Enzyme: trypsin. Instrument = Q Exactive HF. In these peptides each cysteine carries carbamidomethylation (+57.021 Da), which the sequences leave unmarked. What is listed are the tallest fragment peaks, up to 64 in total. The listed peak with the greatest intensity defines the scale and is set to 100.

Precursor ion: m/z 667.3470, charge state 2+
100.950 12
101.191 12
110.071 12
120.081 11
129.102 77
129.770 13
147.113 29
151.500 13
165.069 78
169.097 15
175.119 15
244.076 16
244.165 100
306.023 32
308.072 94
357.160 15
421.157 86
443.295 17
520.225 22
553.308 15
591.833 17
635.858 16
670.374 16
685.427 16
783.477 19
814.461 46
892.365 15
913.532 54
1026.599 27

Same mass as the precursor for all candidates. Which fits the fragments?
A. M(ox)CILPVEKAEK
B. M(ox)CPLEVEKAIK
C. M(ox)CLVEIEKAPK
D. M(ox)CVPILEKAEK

Result: C, M(ox)CLVEIEKAPK. Matches among the b and y ions: 5 for A, 3 for B, 9 for C and 3 for D.

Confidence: very high
Labelled peaks: 129.102: y1-H2O | 147.113: y1 | 169.097: int. AP | 244.076: b2-CH4SO | 244.165: y2 | 308.072: b2 | 357.160: b3-CH4SO | 421.157: b3 | 443.295: y4 | 520.225: b4 | 685.427: y6 | 814.461: y7 | 913.532: y8